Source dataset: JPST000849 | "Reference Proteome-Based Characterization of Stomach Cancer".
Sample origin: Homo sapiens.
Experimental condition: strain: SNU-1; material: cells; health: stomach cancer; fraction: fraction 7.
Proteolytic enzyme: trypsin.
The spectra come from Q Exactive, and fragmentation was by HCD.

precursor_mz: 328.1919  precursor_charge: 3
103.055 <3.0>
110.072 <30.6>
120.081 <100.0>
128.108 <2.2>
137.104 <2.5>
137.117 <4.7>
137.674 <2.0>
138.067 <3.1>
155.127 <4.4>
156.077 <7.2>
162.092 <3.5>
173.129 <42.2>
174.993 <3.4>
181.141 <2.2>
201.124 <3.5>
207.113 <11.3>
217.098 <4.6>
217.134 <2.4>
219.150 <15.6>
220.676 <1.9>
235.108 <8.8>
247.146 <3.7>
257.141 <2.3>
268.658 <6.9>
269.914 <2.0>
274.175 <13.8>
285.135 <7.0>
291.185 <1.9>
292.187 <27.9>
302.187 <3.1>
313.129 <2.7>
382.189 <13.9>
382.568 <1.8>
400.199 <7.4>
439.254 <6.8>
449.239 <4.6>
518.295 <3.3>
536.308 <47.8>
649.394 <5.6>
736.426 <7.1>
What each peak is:
Imm-H: 110.072
Imm-F: 120.081
y(1)-H2O: 137.117
y(1): 155.127
int. SI-CO: 173.129
int. SI: 201.124
int. FS-CO: 207.113
int. FS-H2O: 217.098
y(5)+++: 217.134
a(2): 219.150
int. FS: 235.108
b(2): 247.146
int. FH-CO: 257.141
y(4)++: 268.658
y(2)-H2O: 274.175
int. FH: 285.135
y(2): 292.187
int. PFH: 382.189
y(3): 439.254
y(4)-H2O: 518.295
y(4): 536.308
y(5): 649.394
y(6): 736.426
Call: VFSIPFHK(+8.01) (very high, 99%)
PTMs: a heavy SILAC label on K8
Elemental formula: C43[13C]6H71N9[15N]2O10
Theoretical neutral mass: 981.5527 Da
Error: +1.2 ppm
Backbone bonds with an ion: 6 of 7
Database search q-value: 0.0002
Protein: Integrin alpha-2 (ITGA2, P17301)
Location: 780-787